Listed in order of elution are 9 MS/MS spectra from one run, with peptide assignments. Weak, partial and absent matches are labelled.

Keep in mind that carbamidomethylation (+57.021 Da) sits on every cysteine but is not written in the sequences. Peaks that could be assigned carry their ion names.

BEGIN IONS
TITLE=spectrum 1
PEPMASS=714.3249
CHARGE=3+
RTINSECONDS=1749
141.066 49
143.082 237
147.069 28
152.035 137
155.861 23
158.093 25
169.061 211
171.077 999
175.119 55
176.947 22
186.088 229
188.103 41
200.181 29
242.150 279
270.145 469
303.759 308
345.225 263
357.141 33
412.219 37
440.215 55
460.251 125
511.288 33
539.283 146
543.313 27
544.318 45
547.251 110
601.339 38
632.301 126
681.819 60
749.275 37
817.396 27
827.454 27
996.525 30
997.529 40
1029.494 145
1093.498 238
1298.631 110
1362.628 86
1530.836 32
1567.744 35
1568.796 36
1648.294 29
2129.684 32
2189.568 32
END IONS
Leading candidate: no confident match

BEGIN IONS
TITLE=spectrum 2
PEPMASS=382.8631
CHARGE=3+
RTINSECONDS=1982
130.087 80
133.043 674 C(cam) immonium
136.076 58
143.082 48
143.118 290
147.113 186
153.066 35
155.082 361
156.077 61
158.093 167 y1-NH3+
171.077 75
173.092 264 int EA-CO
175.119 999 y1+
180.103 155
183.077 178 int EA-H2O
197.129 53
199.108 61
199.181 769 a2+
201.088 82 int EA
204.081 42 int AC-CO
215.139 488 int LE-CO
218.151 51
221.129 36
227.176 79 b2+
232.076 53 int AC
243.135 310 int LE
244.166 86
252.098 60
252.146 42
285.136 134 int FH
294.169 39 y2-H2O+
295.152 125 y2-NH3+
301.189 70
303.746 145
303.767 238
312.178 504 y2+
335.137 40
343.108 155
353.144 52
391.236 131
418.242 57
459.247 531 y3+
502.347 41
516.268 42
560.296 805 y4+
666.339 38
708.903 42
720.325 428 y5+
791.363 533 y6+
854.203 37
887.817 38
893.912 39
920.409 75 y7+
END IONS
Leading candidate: LLEACTFHR
Estimated confidence: 0.99
Next best: n/a
Calculated mass: 1145.5652 Da | Precursor error: +2.0 ppm | Matched intensity: 72% | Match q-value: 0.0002

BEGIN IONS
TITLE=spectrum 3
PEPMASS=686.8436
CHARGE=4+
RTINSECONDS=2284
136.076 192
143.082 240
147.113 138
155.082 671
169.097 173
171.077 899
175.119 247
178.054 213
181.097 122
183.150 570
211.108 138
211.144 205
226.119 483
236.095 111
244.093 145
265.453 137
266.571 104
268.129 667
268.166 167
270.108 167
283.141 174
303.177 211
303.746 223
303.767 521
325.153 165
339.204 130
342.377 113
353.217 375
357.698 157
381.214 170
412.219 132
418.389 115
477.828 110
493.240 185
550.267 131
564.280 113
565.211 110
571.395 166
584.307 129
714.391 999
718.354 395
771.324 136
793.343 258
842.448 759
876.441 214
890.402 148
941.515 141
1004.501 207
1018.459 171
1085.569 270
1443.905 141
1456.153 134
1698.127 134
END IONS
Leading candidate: unknown

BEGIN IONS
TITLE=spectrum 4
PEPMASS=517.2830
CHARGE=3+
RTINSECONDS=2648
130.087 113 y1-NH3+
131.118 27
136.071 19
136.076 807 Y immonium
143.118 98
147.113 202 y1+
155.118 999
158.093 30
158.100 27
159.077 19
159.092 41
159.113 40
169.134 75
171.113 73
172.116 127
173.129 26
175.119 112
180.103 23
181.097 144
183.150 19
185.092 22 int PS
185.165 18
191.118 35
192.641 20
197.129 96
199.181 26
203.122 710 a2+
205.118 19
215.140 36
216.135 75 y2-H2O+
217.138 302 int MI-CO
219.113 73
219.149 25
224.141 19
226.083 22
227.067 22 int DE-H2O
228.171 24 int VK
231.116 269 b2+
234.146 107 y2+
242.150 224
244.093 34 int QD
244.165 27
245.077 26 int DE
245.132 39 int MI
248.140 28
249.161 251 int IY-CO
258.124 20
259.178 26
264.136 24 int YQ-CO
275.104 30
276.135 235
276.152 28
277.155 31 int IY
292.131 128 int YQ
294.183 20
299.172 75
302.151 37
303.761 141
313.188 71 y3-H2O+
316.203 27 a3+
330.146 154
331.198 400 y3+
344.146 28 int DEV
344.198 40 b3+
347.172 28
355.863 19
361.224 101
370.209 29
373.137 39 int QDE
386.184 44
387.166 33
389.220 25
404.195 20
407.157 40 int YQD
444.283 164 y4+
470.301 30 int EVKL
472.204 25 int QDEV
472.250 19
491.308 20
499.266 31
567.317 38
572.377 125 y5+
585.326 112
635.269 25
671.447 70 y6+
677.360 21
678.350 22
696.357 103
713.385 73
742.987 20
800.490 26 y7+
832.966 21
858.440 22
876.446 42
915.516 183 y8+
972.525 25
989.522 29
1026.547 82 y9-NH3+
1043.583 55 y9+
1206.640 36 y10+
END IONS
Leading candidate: VMIYQDEVKLPSK
Estimated confidence: 0.99
Next best: n/a
Calculated mass: 1548.8222 Da | Precursor error: +3.2 ppm | Matched intensity: 52% | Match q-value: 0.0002 | Protein match: Caveolae associated protein 1 (CAVIN1, F7CS30)

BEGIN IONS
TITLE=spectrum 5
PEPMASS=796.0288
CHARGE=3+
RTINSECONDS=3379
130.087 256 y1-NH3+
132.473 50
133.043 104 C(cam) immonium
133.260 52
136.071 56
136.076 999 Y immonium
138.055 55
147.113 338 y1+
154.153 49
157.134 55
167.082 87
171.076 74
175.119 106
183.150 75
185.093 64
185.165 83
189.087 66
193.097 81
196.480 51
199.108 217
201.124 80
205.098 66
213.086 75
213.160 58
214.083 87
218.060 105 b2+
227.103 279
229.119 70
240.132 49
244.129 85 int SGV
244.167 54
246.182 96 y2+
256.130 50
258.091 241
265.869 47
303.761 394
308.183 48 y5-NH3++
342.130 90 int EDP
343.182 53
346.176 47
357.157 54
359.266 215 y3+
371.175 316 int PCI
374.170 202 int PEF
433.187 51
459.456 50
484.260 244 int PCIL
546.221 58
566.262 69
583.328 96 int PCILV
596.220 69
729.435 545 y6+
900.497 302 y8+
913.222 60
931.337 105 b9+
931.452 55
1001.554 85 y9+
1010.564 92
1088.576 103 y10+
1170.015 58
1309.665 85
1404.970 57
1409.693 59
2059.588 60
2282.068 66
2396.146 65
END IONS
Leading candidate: GCSGVEDPEFGYSTGNPCILVK
Estimated confidence: 0.90
Next best: n/a
Calculated mass: 2385.0617 Da | Precursor error: +1.2 ppm | Matched intensity: 53% | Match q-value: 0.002

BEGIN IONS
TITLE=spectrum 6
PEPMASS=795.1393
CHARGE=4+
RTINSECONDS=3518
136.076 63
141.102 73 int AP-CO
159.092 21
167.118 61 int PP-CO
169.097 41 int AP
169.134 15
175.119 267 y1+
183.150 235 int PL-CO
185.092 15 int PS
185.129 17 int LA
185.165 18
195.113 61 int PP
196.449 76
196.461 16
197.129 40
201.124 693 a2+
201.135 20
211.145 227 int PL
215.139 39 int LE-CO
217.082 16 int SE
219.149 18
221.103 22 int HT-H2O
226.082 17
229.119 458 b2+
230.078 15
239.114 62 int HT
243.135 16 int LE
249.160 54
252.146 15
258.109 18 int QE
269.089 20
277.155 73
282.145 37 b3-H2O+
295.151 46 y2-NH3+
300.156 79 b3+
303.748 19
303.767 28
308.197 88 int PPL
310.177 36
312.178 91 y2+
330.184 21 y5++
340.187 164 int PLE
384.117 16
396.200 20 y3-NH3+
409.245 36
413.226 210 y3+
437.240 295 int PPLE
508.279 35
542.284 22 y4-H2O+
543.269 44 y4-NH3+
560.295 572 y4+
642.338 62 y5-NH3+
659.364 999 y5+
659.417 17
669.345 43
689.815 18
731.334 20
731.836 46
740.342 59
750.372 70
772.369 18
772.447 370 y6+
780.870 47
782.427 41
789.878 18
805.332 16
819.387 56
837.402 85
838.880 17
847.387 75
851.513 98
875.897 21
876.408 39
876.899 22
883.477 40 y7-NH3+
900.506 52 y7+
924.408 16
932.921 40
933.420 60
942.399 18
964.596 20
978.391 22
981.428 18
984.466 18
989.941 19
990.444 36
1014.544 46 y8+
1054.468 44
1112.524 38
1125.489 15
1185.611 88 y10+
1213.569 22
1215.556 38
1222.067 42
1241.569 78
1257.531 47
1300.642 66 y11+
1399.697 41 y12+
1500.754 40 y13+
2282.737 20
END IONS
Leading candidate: DLAPPLEPSESFQEHTVDGNNQIVFTHR
Estimated confidence: 0.99
Next best: n/a
Calculated mass: 3176.5163 Da | Precursor error: +3.7 ppm | Matched intensity: 74% | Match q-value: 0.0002 | Protein match: Tenascin (TNC, A0A3Q2HD92)

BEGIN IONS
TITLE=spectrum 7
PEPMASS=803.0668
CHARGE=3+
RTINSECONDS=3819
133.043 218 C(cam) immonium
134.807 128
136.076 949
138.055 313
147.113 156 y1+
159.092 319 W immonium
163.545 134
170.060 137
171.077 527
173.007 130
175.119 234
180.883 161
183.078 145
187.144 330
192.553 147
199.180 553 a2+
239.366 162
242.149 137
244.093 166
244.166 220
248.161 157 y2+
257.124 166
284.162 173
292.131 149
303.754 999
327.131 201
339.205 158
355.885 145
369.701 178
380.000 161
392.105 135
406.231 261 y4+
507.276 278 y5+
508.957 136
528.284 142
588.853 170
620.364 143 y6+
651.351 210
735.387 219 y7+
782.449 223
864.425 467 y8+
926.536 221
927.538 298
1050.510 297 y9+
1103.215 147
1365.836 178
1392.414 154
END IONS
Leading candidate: LLCSVIGGTEQAQWEDITGTTK
Estimated confidence: 0.90
Next best: n/a
Calculated mass: 2406.1737 Da | Precursor error: +2.0 ppm | Matched intensity: 27% | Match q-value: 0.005 | Protein match: Ankyrin-1 (ANK1, A0A3Q2H0W2)

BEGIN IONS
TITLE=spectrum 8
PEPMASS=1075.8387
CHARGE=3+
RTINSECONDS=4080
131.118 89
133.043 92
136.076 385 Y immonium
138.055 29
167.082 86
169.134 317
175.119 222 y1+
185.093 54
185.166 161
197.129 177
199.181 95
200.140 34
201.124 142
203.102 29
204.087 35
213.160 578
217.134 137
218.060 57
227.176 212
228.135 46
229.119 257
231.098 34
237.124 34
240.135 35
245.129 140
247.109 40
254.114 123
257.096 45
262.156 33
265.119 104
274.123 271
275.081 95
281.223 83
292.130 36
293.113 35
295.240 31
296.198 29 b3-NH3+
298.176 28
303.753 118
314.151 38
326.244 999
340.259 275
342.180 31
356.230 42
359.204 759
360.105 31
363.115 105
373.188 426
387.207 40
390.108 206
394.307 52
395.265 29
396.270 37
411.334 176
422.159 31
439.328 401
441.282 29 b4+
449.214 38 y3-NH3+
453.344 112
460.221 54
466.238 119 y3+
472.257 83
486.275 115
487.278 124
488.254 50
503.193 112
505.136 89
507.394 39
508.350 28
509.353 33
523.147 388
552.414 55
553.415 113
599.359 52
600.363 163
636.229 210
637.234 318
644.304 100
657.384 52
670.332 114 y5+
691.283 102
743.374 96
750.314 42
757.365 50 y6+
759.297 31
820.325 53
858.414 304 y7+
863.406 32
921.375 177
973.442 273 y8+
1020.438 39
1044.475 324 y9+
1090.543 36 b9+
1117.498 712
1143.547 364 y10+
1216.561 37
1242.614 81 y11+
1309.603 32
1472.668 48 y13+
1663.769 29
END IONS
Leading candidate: AIKQVYEEEYGSNLEDDVVADTSGFYQR
Estimated confidence: 0.90
Next best: n/a
Calculated mass: 3224.4786 Da | Precursor error: +4.9 ppm | Matched intensity: 18% | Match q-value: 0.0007

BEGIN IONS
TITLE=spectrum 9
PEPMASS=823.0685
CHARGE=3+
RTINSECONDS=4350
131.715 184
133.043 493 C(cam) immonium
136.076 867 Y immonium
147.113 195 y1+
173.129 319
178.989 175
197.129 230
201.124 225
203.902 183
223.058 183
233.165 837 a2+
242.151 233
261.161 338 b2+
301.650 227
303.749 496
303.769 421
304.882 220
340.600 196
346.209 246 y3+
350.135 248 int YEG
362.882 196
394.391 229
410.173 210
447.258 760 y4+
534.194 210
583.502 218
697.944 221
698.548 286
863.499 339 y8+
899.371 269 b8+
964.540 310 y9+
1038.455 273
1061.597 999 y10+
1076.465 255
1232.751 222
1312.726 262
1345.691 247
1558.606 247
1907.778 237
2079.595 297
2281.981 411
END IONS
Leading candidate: FIYEGSSDFSCLPTFGVITAQK
Estimated confidence: 0.90
Next best: n/a
Calculated mass: 2466.1777 Da | Precursor error: +2.4 ppm | Matched intensity: 45% | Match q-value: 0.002

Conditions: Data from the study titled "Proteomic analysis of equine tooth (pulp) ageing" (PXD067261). Species sampled: Equus caballus. Experimental condition: material: dental pulp of cheek tooth; extract: guanidine hydrochloride extract. Protein cleavage by trypsin. Instrument | Q Exactive HF.